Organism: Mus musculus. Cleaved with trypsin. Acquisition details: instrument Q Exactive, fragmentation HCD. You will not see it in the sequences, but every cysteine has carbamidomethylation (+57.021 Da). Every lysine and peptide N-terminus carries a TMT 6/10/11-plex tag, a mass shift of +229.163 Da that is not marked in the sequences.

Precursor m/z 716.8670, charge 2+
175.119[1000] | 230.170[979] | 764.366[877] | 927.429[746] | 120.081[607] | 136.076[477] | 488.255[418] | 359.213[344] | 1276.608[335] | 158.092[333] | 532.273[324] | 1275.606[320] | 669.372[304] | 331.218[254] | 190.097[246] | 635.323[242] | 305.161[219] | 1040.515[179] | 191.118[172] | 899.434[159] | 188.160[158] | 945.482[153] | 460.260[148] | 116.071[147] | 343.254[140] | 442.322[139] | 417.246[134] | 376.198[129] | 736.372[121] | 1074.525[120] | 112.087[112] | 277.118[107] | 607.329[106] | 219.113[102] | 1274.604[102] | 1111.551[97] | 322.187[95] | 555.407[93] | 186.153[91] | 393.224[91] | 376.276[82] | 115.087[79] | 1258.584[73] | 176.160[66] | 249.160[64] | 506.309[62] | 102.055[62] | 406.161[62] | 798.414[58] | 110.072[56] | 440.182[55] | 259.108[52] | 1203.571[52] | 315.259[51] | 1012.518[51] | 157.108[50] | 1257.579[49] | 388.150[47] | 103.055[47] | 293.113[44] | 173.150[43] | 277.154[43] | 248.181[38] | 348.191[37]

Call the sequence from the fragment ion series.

Neutral precursor mass: 1431.719 Da, from m/z 716.8670 at charge 2+.

The y ions, taken from the C-terminus, build up from water plus a proton (19.018):
y1 175.119: +156.101 = R
y2 322.187: +147.068 = F
y3 393.224: +71.037 = A
y4 506.309: +113.085 = L/I
y5 669.372: +163.063 = Y
y6 798.414: +129.042 = E
y7 945.482: +147.068 = F
y8 1074.525: +129.043 = E
The last y ion falls 358.20 short of MH+, which corresponds to E with the terminal +229.16

Beginning at a proton (1.007), read the b ions from the N-terminus:
b1 359.213: +358.206 = E with the terminal +229.16
b2 488.255: +129.042 = E
b3 635.323: +147.068 = F
b4 764.366: +129.043 = E
b5 927.429: +163.063 = Y
b6 1040.515: +113.086 = L/I
b7 1111.551: +71.036 = A
Step from the last b ion to MH+ less water: 303.17 = a gap that may be F + R (this step gives no order)

The peptide assignment is EEFEYIAFR, for which the calculated mass is 1431.724 Da. The masses do not tell L from I, so that choice is not read from the ladders.

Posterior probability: 0.99
Labelled peaks: 102.055 (immonium E); 112.087 (immonium R-NH3); 120.081 (immonium F); 136.076 (immonium Y); 157.108 (y1-H2O); 158.092 (y1-NH3); 175.119 (y1); 191.118 (int. AF-CO); 219.113 (int. AF); 230.170 (tag ion); 249.160 (int. YI-CO); 259.108 (int. EF-H2O); 277.118 (int. EF); 277.154 (int. YI); 293.113 (int. EY); 305.161 (y2-NH3); 322.187 (y2); 331.218 (a1); 348.191 (int. YIA); 359.213 (b1); 376.198 (y3-NH3); 388.150 (int. EFE-H2O); 393.224 (y3); 406.161 (int. EFE); 440.182 (int. FEY); 460.260 (a2); 488.255 (b2); 506.309 (y4); 607.329 (a3); 635.323 (b3); 669.372 (y5); 736.372 (a4); 764.366 (b4); 798.414 (y6); 899.434 (a5); 927.429 (b5); 945.482 (y7); 1012.518 (a6); 1040.515 (b6); 1074.525 (y8); 1111.551 (b7)